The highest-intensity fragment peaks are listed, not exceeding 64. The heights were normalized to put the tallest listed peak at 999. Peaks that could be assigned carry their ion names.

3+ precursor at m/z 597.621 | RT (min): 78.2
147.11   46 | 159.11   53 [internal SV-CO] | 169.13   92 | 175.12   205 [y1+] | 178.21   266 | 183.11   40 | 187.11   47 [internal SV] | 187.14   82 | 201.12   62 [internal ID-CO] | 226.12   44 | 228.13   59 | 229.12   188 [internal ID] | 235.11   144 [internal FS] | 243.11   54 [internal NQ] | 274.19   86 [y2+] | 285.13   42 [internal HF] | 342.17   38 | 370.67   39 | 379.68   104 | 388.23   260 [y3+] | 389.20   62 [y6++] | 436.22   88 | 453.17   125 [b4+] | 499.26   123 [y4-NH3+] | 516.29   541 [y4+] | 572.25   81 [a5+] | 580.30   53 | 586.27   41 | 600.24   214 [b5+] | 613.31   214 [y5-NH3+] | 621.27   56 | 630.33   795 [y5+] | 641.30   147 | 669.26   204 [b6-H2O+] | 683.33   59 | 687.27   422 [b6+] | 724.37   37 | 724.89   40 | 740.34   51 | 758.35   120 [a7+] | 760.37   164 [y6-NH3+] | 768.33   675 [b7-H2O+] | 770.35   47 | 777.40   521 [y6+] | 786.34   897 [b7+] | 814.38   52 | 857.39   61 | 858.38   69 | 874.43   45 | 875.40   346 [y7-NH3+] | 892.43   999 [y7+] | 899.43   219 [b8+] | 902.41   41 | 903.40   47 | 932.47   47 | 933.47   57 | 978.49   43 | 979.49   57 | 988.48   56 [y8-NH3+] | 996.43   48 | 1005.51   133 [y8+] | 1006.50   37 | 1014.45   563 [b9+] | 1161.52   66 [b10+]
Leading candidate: AEDHFSVIDFNQNVR 99%
Mods: none
Monoisotopic mass: 1789.8384 Da
Bonds covered: 11 of 14

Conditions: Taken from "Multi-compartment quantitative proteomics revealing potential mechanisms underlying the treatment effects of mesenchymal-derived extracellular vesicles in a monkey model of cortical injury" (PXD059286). The biological material was derived from Macaca mulatta. Recorded for this sample: material: depleted plasma; health: cortical injury of primary motor cortex; time: 14 days after injury (before second infusion). Digested with trypsin. Mass spectrometer Orbitrap Fusion Lumos, fragmentation HCD.